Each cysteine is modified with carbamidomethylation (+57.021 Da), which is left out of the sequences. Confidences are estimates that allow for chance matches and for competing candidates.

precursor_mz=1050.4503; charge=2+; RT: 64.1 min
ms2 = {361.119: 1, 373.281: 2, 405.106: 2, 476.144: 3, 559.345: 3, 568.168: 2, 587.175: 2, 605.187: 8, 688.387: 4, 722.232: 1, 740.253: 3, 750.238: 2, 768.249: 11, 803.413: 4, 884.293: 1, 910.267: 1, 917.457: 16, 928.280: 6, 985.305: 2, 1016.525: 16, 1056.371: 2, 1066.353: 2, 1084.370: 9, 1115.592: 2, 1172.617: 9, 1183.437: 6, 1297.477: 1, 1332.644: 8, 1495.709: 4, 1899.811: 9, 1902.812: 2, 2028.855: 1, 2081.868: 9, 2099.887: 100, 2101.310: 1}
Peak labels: 373.281 y3 +LLK, 559.345 y5 +GE, 688.387 y6 +E, 803.413 y7 +D, 917.457 y8 +N, 1016.525 y9 +V, 1115.592 y10 +V, 1172.617 y11 +G, 1332.644 y12 +C, 1495.709 y13 +Y, 1899.811 y16 +CDE, 2028.855 y17 +E, 361.119 b3 +AEC, 476.144 b4 +D, 605.187 b5 +E, 768.249 b6 +Y, 928.280 b7 +C, 985.305 b8 +G, 1084.370 b9 +V, 1183.437 b10 +V, 1297.477 b11 +N, 587.175 b5-18, 750.238 b6-18, 910.267 b7-18, 1066.353 b9-18, 740.253 a6, 1056.371 a9, 2099.887 precursor, 405.106 int(ECD), 568.168 int(CDEY)
Peptide: AECDEYCGVVNDEGELLK [0.99]
Modified residues: only the fixed ones | Elemental formula: C86H134N22O35S2 | Mass error: +1.8 ppm | Matched intensity: 94% | Backbone bonds with an ion: 14 of 17 | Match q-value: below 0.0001 | From protein: Protein AMBP (LOC116035099, A0A8C9X698) | Location: 333-350 | Neutral mass: 2098.886 Da | Order taken from the database: G14-E15, L16-K18

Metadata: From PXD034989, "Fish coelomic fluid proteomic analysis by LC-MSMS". Protein cleavage by trypsin. Spectra from timsTOF Pro.